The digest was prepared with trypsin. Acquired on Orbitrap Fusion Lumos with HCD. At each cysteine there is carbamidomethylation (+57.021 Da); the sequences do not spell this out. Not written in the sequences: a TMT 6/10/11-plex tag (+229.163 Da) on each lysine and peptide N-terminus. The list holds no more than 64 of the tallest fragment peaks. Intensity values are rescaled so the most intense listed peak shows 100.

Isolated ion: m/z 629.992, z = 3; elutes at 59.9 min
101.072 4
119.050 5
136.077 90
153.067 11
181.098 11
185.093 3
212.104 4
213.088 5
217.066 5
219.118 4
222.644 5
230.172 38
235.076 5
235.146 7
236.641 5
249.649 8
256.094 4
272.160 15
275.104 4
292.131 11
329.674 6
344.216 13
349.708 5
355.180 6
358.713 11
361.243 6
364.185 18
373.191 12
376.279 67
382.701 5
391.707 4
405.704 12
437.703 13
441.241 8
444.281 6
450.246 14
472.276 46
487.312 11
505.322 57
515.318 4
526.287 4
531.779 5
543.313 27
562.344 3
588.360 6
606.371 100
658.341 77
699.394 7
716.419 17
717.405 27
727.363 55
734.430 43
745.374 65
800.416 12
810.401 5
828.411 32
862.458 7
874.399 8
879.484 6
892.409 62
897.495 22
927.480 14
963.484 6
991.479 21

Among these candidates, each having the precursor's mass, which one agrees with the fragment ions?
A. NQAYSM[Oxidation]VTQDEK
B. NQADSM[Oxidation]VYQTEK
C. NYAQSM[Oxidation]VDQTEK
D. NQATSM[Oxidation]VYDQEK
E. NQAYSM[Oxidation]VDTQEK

B; NQADSM[Oxidation]VYQTEK.

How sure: firm, 99%
Assignments: 101.072 Imm-Q | 136.077 Imm-Y | 217.066 internal SM[Oxidation]-H2O | 230.172 tag ion | 235.076 internal SM[Oxidation] | 292.131 internal YQ | 344.216 b1 | 358.713 y4-H2O++ | 376.279 y1 | 444.281 a2 | 472.276 b2 | 487.312 y2-H2O | 505.322 y2 | 515.318 a3 | 526.287 b3-NH3 | 543.313 b3 | 588.360 y3-H2O | 606.371 y3 | 658.341 b4 | 716.419 y4-H2O | 717.405 y4-NH3 | 727.363 b5-H2O | 734.430 y4 | 745.374 b5 | 828.411 b6-CH4SO | 874.399 b6-H2O | 879.484 y5-H2O | 892.409 b6 | 897.495 y5 | 927.480 b7-CH4SO | 963.484 a7 | 991.479 b7